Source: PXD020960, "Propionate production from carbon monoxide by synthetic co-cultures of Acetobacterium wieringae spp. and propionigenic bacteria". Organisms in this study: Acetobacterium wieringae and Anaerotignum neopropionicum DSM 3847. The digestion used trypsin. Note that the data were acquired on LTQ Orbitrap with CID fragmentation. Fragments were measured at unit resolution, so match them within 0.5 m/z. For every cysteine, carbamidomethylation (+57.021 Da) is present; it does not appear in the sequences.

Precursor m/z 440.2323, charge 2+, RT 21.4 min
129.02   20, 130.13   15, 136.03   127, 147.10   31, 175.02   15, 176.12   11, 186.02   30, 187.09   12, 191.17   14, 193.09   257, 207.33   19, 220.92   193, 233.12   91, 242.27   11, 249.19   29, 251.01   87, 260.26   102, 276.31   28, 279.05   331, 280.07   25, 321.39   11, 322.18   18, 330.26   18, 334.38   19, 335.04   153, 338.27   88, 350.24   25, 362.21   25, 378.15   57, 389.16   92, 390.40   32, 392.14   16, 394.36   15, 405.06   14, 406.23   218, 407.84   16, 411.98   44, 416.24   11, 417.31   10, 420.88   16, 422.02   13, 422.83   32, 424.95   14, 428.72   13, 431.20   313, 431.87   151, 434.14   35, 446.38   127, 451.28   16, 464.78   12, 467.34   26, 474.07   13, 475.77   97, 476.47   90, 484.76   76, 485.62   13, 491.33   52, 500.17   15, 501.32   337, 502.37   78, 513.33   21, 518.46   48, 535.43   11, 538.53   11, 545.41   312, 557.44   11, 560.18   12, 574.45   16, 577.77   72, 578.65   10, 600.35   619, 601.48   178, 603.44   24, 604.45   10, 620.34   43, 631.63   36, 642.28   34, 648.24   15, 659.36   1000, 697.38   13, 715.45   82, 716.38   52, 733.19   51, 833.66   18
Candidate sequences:
  GYNVGELK, 0.99
Elemental formula: C39H62N10O13 | Error: +0.3 ppm | Cleavages seen: 6 of 7 | Species: Acetobacterium wieringae | Measured neutral mass: 878.450 Da | Order taken from the database: G1-Y2
Ions assigned: 129.02: y1-H2O+, 136.03: immonium Y, 147.10: y1+, 193.09: a2+, 220.92: b2+, 260.26: y2+, 335.04: b3+, 389.16: y3+, 406.23: a4+, 431.20: parent-H2O++, 434.14: b4+, 446.38: y4+, 491.33: b5+, 545.41: y5+, 620.34: b6+, 642.28: y6-NH3+, 659.36: y6+, 715.45: b7-H2O+, 733.19: b7+